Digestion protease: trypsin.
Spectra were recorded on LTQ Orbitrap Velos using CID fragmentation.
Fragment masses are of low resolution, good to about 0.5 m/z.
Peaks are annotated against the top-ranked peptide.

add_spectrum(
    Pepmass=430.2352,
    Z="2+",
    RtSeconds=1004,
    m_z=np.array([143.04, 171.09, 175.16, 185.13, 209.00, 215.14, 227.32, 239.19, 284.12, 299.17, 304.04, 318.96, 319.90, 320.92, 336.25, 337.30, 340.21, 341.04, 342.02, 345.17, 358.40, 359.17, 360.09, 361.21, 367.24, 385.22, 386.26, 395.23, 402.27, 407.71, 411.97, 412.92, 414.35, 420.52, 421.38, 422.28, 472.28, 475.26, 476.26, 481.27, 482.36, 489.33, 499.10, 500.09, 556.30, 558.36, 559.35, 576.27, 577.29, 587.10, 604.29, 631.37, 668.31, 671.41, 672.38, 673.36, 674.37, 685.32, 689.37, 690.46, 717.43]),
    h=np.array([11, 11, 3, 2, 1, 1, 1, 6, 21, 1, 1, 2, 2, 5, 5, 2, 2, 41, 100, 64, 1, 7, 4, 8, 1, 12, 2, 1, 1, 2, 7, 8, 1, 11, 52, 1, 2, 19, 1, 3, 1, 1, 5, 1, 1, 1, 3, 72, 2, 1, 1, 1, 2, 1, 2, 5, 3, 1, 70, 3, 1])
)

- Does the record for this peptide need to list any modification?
  No, nothing to report.

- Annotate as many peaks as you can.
  175.16 (y1 +R), 361.21 (y3 +GE), 475.26 (y4 +N), 576.27 (y5 +T), 689.37 (y6 +I), 345.17 (y6^2), 171.09 (b2 +GI), 284.12 (b3 +I), 385.22 (b4 +T), 559.35 (y5-NH3), 672.38 (y6-NH3), 336.25 (y6-H2O^2), 481.27 (b5-H2O), 143.04 (a2), 421.38 (prec-H2O^2), 386.26 (b4+i), 476.26 (y4+i), 482.36 (b5-H2O+i), 577.29 (y5+i), 690.46 (y6+i)

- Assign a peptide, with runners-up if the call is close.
    GIITNGER, probability 99%

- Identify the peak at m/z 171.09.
  The peak at m/z 171.09 comes from b2, that is, the first 2 residues (GI), charge 1+.

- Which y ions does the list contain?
  y1, y3, y4, y5 and y6.

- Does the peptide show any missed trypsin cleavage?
  No site was missed.

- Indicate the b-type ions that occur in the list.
  b2, b3 and b4.